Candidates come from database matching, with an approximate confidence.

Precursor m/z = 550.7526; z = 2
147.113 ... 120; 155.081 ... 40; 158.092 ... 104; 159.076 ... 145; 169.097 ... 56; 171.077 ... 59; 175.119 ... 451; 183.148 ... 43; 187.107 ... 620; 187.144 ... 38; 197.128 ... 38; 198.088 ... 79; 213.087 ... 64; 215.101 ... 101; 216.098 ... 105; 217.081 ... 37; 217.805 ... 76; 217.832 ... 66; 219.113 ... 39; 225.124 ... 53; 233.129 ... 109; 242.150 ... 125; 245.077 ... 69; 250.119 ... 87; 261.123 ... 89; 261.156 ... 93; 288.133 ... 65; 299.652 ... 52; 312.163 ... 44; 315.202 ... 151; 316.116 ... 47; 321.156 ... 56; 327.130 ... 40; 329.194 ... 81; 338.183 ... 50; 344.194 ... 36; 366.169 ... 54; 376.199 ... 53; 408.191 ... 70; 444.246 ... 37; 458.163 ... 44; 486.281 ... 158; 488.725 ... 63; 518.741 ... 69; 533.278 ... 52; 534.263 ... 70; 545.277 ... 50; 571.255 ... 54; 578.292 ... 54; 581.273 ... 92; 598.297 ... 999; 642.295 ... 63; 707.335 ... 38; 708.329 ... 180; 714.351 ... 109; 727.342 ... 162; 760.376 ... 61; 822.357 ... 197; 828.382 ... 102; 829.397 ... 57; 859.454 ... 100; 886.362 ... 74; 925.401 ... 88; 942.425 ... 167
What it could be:
* SANTEPYYR (0.99)
Mods: none | Mass error: -2.5 ppm | Bonds covered: 6 of 8 | Protein: Transformation/transcription domain-associated protein (TRRAP, Q9Y4A5) | Observed mass: 1099.491 Da | Order taken from the database: S1-A2, P6-Y7
Matched peaks: 175.119 y1 | 338.183 y2 | 598.297 y4 | 299.652 y4^2+ | 727.342 y5 | 828.382 y6 | 942.425 y7 | 159.076 b2 | 158.092 y1-17 | 321.156 y2-17 | 581.273 y4-17 | 925.401 y7-17

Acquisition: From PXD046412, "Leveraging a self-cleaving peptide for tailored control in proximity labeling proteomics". The specimen is from Homo sapiens. The study tests a T2A self-cleaving peptide and a non-cleavable mutant as matched controls for TurboID proximity labeling, so that the protein of interest is present in both experimental and control setups. It is applied to find interactors of the glucocorticoid receptor and the SARS-CoV-2 nucleocapsid and NSP7 proteins in doxycycline-inducible human cells. Conditions of this sample: material: cells; extract: streptavidin pull-down of biotinylated proteins. Proteins were digested with trypsin. The measurements were made on Q Exactive HF. Fragments with a clear isotope pattern were recalculated as singly charged ions.